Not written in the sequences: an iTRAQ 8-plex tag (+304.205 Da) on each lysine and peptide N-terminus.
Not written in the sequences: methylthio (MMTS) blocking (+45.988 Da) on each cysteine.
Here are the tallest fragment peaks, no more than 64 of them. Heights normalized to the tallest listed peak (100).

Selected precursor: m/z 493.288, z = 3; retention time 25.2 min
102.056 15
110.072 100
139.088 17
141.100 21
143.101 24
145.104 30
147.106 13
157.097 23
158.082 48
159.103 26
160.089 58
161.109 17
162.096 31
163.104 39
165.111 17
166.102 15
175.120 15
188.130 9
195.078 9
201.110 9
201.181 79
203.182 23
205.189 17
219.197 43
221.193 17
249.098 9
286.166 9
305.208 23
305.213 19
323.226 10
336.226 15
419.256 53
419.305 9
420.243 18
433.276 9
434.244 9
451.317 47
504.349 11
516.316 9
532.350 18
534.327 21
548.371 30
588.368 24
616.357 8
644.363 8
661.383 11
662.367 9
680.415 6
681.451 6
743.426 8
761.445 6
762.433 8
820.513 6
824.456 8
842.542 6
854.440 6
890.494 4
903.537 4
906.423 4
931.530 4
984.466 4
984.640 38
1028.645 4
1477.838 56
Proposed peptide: NLETQHK (prob. 90%)
Modifications: only the fixed ones | Molecular formula: C50[13C]14H108N18[15N]2O19 | Explained intensity: 25% | From protein: CCAAT/enhancer-binding protein beta (CEBPB, P17676) | Location: 296-302 | Species: Homo sapiens | Precursor neutral mass: 1476.842 Da
Peak assignments:
immonium H 110.072
b1 419.256
y1 451.317
y2 588.368
intact tag 305.213
b2 532.350
immonium E 102.056
a2 504.349
b3 661.383
b3-NH3 644.363
b4 762.433
b5 890.494

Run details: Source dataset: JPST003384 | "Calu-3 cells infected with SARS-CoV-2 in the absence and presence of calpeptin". The sample under study is from Homo sapiens. Sample conditions: strain: Calu-3; material: cells. Digest: trypsin. Spectrometer: TripleTOF 5600.